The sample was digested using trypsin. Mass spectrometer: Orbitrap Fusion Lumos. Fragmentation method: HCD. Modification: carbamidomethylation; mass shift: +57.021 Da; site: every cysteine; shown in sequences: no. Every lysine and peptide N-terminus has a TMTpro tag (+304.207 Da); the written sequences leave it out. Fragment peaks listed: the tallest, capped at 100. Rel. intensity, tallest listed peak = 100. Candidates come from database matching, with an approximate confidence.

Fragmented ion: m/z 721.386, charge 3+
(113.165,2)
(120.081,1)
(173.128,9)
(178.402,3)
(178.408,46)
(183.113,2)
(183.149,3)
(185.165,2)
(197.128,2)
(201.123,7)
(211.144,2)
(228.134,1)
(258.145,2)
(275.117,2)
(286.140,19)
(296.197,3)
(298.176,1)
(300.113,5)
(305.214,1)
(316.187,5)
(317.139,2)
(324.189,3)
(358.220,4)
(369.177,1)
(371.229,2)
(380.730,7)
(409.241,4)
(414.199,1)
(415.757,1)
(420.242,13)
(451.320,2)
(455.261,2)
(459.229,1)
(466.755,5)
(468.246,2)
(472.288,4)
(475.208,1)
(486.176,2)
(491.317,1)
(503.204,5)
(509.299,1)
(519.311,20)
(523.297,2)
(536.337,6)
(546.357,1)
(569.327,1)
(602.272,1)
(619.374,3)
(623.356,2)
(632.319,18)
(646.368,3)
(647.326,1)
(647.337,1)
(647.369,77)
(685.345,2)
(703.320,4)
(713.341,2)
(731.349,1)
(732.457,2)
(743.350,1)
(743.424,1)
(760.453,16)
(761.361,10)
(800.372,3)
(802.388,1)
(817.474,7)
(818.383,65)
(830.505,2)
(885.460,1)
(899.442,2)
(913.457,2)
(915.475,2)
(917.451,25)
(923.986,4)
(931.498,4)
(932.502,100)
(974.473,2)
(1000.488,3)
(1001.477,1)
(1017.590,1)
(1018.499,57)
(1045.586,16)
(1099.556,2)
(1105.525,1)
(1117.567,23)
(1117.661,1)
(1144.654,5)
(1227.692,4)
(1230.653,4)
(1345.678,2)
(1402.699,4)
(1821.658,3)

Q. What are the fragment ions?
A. 316.19 y3 +PLS, 472.29 y4 +R, 632.32 y5 +C, 761.36 y6 +E, 818.38 y7 +G, 917.45 y8 +V, 459.23 y8 2+, 1018.50 y9 +T, 1117.57 y10 +V, 1230.65 y11 +I, 1345.68 y12 +D, 1402.70 y13 +G, 420.24 b1 +D, 519.31 b2 +V, 647.37 b3 +Q, 760.45 b4 +I, 817.47 b5 +G, 932.50 b6 +D, 1045.59 b7 +I, 1144.65 b8 +V, 923.99 b14 2+, 201.12 y2-H2O, 298.18 y3-H2O, 455.26 y4-NH3, 228.13 y4-NH3 2+, 743.35 y6-H2O, 800.37 y7-H2O, 899.44 y8-H2O, 1000.49 y9-H2O, 1001.48 y9-NH3, 1099.56 y10-H2O, 743.42 b4-NH3, 915.48 b6-NH3, 1227.69 b9-H2O, 491.32 a2, 619.37 a3, 732.46 a4, 1017.59 a7, 183.15 int. PL-CO, 211.14 int. PL, 258.15 int. TVG, 286.14 int. IGD, 317.14 int. CR, 414.20 int. QIGD, 503.20 int. GECR, 305.21 intact tag

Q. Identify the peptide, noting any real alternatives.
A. DVQIGDIVTVGECRPLS
ID confidence: 99%

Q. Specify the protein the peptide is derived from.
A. Small ribosomal subunit protein uS17 (RPS11, P62280), residues 119 to 135.

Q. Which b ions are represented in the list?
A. b1, b2, b3, b4, b5, b6, b7, b8 and b14.